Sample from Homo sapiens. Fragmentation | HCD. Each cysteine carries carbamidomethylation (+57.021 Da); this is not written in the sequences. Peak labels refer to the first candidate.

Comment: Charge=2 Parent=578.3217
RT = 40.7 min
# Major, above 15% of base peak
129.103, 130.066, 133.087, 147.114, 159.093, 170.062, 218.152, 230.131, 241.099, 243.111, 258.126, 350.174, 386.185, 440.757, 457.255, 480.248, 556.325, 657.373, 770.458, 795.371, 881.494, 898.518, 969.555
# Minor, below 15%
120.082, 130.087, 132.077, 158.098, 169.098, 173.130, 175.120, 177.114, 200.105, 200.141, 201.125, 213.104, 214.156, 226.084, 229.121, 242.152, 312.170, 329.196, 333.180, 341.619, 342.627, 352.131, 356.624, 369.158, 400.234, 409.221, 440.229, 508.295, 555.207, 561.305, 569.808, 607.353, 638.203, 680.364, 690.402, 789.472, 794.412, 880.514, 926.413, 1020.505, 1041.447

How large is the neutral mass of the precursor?
Take the m/z, subtract 1.00728, multiply what remains by 2, and you get 1154.629 Da.

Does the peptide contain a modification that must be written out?
No, there is none to report.

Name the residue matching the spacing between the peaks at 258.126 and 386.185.
The step is 128.059; glutamine (Q) has residue mass 128.059 and matches it.

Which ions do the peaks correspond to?
imm(W) 159.09
int TV-CO 173.13
y1 175.12
int AQ 200.11
int TV 201.13
int QL-CO 214.16
a2 230.13
int QL 242.15
b2 258.13
y3-NH3 312.17
y3 329.20
b3-NH3 369.16
b3 386.19
y4 400.23
y5-NH3 440.23
y9-H2O(2+) 440.76
y5 457.26
y6 556.33
prec-NH3(2+) 569.81
y7 657.37
y8 770.46
y9-H2O 880.51
y9-NH3 881.49
y9 898.52
y10 969.56

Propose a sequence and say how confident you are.
WAQLTVGAGPR [almost certain, 99%]

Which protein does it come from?
Sex hormone-binding globulin (SHBG, P04278), residues 113 to 123.

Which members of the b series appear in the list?
b2 and b3.

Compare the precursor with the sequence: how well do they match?
Theoretical m/z = 578.3171, thus error = +8.0 ppm.

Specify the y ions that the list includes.
y1, y3, y4, y5, y6, y7, y8, y9 and y10.